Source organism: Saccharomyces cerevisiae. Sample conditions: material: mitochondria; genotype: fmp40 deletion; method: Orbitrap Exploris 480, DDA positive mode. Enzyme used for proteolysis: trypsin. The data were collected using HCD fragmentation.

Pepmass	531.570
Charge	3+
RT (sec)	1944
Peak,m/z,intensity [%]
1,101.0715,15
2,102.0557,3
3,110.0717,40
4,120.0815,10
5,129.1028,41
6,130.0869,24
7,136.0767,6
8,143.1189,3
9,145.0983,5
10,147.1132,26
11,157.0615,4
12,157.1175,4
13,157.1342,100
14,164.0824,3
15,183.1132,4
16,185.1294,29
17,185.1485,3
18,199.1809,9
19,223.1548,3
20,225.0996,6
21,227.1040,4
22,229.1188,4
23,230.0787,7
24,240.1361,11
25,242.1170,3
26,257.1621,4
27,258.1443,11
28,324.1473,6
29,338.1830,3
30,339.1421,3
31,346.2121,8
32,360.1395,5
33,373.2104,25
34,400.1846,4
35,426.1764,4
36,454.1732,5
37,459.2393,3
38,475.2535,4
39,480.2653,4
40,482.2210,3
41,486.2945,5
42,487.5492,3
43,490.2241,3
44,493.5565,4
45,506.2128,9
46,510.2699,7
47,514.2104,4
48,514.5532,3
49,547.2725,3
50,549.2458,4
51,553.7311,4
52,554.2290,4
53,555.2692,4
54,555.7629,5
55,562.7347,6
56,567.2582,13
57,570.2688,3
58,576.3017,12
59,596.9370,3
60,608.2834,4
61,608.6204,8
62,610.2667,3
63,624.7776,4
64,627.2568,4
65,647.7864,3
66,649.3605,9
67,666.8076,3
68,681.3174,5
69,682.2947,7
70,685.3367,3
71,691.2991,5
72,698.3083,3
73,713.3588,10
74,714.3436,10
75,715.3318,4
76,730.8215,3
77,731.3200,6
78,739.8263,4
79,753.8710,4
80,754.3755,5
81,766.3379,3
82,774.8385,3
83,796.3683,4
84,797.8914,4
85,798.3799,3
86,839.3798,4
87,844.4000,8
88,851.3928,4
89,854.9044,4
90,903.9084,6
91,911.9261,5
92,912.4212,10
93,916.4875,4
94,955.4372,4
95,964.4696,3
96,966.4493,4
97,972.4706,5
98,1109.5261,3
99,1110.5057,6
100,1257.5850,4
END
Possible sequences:
* NPSGLPDSPLNDNSK with a calcium ion in place of two protons (+37.947 Da); the site is not settled (low, 40%)
* something unlisted (low, 60%)
Observed mass: 1591.688 Da
Identified fragments:
y1-H2O 129.10
y1 147.11
y1-NH3 130.09
y13-H2O++ 682.29
y10++ 562.73
y14-NH3++ 731.32
y13++ 691.30
y14+++ 493.56
y14++ 739.83
y10-H2O++ 13C 554.23
y10-H2O++ 553.73
y9++ 514.21
y14-H2O++ 730.82
y12++ 647.79
y11-H2O++ 610.27